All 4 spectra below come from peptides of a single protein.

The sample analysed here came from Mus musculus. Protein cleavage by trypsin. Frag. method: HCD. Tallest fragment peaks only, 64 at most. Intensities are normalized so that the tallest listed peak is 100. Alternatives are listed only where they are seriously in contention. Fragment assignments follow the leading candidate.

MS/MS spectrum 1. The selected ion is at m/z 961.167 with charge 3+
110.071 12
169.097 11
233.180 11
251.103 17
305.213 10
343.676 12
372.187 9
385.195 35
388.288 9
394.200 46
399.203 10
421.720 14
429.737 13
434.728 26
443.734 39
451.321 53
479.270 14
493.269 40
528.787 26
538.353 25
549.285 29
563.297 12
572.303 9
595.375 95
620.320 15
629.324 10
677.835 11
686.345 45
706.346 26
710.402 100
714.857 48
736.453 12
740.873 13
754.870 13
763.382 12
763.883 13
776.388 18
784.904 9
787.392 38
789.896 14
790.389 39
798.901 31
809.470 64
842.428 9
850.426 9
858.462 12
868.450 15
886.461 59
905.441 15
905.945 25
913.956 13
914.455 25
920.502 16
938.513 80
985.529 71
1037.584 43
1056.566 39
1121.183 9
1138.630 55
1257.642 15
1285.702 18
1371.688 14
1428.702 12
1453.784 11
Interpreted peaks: [(451.321, "y1"), (538.353, "y2"), (595.375, "y3"), (710.402, "y4"), (809.470, "y5"), (938.513, "y6"), (1037.584, "y7"), (1138.630, "y8"), (1285.702, "y9"), (1453.784, "y11"), (549.285, "b2"), (686.345, "b3"), (343.676, "b3++"), (787.392, "b4"), (394.200, "b4++"), (886.461, "b5"), (443.734, "b5++"), (985.529, "b6"), (493.269, "b6++"), (1056.566, "b7"), (528.787, "b7++"), (572.303, "b8++"), (1257.642, "b9"), (629.324, "b9++"), (1371.688, "b10"), (1428.702, "b11"), (714.857, "b11++"), (763.382, "b12++"), (798.901, "b13++"), (920.502, "y6-H2O"), (385.195, "b4-H2O++"), (868.450, "b5-H2O"), (434.728, "b5-H2O++"), (563.297, "b8-H2O++"), (620.320, "b9-H2O++"), (677.835, "b10-NH3++"), (706.346, "b11-NH3++"), (754.870, "b12-NH3++"), (789.896, "b13-H2O++"), (790.389, "b13-NH3++"), (913.956, "b15-H2O++"), (914.455, "b15-NH3++"), (858.462, "a5"), (169.097, "internal PA"), (372.187, "internal VASN"), (110.071, "imm(H)"), (305.213, "intact tag"), (763.883, "b12++ isotope")]
Ranked matches:
1) [+304.2071]-EDHTVVASNNGPAFTVEVDGSK[+304.2071] (confidence 0.99)

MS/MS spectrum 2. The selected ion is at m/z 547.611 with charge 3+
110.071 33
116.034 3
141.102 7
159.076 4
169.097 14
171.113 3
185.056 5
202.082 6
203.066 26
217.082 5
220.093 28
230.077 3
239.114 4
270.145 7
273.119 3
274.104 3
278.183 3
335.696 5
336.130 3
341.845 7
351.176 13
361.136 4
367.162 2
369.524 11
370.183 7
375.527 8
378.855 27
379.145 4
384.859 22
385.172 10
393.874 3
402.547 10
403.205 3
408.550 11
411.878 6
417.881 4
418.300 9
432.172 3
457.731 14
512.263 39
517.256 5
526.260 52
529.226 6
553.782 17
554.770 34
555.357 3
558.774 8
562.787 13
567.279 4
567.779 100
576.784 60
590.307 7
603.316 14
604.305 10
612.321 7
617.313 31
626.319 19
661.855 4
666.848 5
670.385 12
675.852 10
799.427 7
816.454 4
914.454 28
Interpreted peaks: [(220.093, "y2"), (418.300, "b1"), (555.357, "b2"), (278.183, "b2++"), (670.385, "b3"), (335.696, "b3++"), (799.427, "b4"), (914.454, "b5"), (457.731, "b5++"), (526.260, "b6++"), (576.784, "b7++"), (626.319, "b8++"), (675.852, "b9++"), (116.034, "y1-NH3"), (202.082, "y2-H2O"), (203.066, "y2-NH3"), (273.119, "y3-H2O"), (274.104, "y3-NH3"), (517.256, "b6-H2O++"), (567.779, "b7-H2O++"), (617.313, "b8-H2O++"), (666.848, "b9-H2O++"), (159.076, "internal AS"), (171.113, "internal VA"), (239.114, "internal HT"), (110.071, "imm(H)")]
Ranked matches:
1) [+304.2071]-LHDEDHTVVASN (confidence 0.99)

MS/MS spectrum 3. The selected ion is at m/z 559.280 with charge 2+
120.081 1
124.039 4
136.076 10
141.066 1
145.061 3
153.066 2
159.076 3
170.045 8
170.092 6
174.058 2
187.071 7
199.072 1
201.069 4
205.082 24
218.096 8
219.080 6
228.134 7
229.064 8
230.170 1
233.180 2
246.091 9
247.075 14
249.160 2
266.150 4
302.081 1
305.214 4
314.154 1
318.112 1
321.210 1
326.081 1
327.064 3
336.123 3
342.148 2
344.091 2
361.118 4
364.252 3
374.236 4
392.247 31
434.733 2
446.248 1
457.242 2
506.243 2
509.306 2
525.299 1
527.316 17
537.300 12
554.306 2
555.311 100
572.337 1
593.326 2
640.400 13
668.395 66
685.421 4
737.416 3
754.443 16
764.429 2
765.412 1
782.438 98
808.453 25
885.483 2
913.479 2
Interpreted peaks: [(205.082, "y2"), (336.123, "y3"), (392.247, "b1"), (555.311, "b2"), (668.395, "b3"), (782.438, "b4"), (913.479, "b5"), (187.071, "y2-H2O"), (318.112, "y3-H2O"), (537.300, "b2-H2O"), (764.429, "b4-H2O"), (765.412, "b4-NH3"), (364.252, "a1"), (527.316, "a2"), (640.400, "a3"), (754.443, "a4"), (885.483, "a5"), (218.096, "internal NM-CO"), (219.080, "internal MD-CO"), (228.134, "internal LN"), (246.091, "internal NM"), (247.075, "internal MD"), (361.118, "internal NMD"), (136.076, "imm(Y)"), (305.214, "intact tag")]
Ranked matches:
1) [+304.2071]-SYLNMDA (confidence 0.95)

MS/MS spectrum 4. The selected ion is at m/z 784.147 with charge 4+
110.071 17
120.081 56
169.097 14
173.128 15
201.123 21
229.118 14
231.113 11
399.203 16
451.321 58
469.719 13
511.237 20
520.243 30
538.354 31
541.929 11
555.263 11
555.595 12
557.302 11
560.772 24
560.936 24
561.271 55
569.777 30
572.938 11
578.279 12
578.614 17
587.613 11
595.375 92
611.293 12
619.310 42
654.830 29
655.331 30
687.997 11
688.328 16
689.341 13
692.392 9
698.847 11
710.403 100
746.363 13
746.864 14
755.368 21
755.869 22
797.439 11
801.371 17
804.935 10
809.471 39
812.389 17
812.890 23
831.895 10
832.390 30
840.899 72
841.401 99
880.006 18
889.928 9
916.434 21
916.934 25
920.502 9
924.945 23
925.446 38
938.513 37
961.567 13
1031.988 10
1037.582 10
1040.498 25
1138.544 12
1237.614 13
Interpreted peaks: [(451.321, "y1"), (538.354, "y2"), (595.375, "y3"), (710.403, "y4"), (809.471, "y5"), (938.513, "y6"), (1037.582, "y7"), (557.302, "b2"), (801.371, "b4"), (469.719, "b5++"), (520.243, "b6++"), (1138.544, "b7"), (569.777, "b7++"), (1237.614, "b8"), (619.310, "b8++"), (654.830, "b9++"), (755.368, "b11++"), (812.389, "b12++"), (541.929, "b12+++"), (840.899, "b13++"), (560.936, "b13+++"), (924.945, "b15++"), (692.392, "y4-H2O"), (920.502, "y6-H2O"), (511.237, "b6-H2O++"), (560.772, "b7-H2O++"), (689.341, "b10-H2O++"), (746.363, "b11-H2O++"), (831.895, "b13-H2O++"), (832.390, "b13-NH3++"), (916.434, "b15-NH3++"), (1040.498, "b17-NH3++"), (169.097, "internal PA"), (173.128, "internal TV-CO"), (201.123, "internal TV"), (229.118, "internal VE"), (110.071, "imm(H)"), (120.081, "imm(F)"), (655.331, "b9++ isotope"), (746.864, "b11-H2O++ isotope"), (755.869, "b11++ isotope"), (812.890, "b12++ isotope"), (841.401, "b13++ isotope"), (916.934, "b15-NH3++ isotope"), (925.446, "b15++ isotope")]
Ranked matches:
1) [+304.2071]-HDEDHTVVASNNGPAFTVEVDGSK[+304.2071] (confidence 0.99)

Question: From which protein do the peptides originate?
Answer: Propionyl-CoA carboxylase alpha chain, mitochondrial (Pcca, Q91ZA3).

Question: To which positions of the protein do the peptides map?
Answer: SYLNMDA (116-122), LHDEDHTVVASN (561-572), HDEDHTVVASNNGPAFTVEVDGSK (562-585), EDHTVVASNNGPAFTVEVDGSK (564-585).

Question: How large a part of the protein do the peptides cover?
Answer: Residues covered: 32; residues in the protein: 724; coverage: 4%.